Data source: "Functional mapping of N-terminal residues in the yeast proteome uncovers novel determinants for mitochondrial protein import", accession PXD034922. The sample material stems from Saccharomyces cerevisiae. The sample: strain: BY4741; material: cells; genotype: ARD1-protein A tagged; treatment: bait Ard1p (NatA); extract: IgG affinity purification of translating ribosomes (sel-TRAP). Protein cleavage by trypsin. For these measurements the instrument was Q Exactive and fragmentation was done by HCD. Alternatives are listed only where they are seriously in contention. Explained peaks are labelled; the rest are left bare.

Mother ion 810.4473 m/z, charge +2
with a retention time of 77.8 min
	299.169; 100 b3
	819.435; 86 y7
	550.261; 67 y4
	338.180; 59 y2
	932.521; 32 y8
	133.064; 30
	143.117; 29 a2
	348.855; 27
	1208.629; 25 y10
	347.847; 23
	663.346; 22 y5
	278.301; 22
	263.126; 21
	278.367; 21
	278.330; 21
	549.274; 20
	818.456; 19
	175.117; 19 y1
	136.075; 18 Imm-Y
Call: GIQIEFLGVLPN(deam)YR
ID confidence: very high
Calculated monoisotopic mass: 1618.8719 Da; Precursor mass error: +5.0 ppm; Cleavages seen: 8 of 13; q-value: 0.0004; Species: Saccharomyces cerevisiae; Measured neutral mass: 1618.880 Da; Order not shown by the fragments: G1-Q3, E5-F6, G8-V9, P11-N12